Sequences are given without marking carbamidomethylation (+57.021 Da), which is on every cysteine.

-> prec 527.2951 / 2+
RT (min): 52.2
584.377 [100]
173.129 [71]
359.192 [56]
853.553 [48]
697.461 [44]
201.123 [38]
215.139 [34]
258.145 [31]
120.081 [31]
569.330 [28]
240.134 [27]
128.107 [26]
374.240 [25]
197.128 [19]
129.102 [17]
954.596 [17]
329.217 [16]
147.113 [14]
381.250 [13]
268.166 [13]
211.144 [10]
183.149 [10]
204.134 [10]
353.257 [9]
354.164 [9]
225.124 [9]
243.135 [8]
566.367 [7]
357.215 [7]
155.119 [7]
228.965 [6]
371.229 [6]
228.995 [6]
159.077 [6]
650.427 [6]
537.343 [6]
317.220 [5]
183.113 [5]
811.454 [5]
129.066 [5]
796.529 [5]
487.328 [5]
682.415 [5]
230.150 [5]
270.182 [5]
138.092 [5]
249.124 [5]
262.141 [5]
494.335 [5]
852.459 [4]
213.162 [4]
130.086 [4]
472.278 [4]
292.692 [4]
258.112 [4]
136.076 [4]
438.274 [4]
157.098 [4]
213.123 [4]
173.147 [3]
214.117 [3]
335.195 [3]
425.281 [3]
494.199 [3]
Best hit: EIEIPLPDK (very strong)
Mods: none | Calculated monoisotopic mass: 1052.5754 Da | Precursor error: +0.3 ppm | Explained intensity: 22% | Observed mass: 1052.576 Da
Fragment assignments: 147.113 y1; 262.141 y2; 359.192 y3; 472.278 y4; 569.330 y5; 682.415 y6; 811.454 y7; 243.135 b2; 129.102 y1-H2O; 130.086 y1-NH3; 225.124 b2-H2O; 354.164 b3-H2O; 215.139 a2

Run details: Conditions of this sample: organism: Metallosphaera javensis; material: whole cells; treatment: none (host monoculture). Enzyme: trypsin. Instrument: Orbitrap Exploris 480, HCD.